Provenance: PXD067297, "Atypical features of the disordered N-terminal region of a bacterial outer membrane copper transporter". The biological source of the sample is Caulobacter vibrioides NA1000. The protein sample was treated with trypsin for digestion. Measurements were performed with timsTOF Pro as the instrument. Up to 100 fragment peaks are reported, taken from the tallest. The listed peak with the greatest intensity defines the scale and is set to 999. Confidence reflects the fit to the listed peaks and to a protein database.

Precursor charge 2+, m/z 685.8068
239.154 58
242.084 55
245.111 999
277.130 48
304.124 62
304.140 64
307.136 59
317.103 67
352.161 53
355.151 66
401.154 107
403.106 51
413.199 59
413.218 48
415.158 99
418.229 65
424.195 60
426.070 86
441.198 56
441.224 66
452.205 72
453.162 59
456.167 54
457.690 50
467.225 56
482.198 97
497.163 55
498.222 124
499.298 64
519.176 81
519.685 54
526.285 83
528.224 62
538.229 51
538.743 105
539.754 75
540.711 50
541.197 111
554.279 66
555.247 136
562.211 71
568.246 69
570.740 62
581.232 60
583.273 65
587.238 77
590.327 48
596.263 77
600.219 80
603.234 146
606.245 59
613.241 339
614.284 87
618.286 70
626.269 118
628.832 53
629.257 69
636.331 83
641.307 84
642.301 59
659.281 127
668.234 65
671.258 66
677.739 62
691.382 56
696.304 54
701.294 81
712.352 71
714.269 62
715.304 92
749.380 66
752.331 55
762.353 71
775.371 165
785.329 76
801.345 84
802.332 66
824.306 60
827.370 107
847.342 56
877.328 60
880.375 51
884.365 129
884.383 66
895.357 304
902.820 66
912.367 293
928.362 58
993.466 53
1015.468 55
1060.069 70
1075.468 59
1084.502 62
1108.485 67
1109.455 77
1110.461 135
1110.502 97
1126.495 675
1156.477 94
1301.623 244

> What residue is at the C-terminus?
Glutamate, written E.

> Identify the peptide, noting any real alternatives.
ITPDVDADGNQPE
Chance of being right: 0.99
Not ruled out: none

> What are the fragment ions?
y2 at 245.111; y11 at 1156.477; b5 at 526.285; b6 at 641.307; b7 at 712.352; b8 at 827.370; b9 at 884.383; b11 at 1126.495; b11-18 at 1108.485; b11-17 at 1109.455; internal TPDV at 413.199; internal PDVDAD at 613.241

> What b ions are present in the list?
b5, b6, b7, b8, b9 and b11.

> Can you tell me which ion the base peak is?
The ion observed at m/z 245.111 is y2. It represents the last 2 residues (PE), charge 1+.

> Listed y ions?
y2 and y11.

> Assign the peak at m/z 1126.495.
m/z 1126.495 is labelled b11, which refers to the first 11 residues (ITPDVDADGNQ), charge 1+.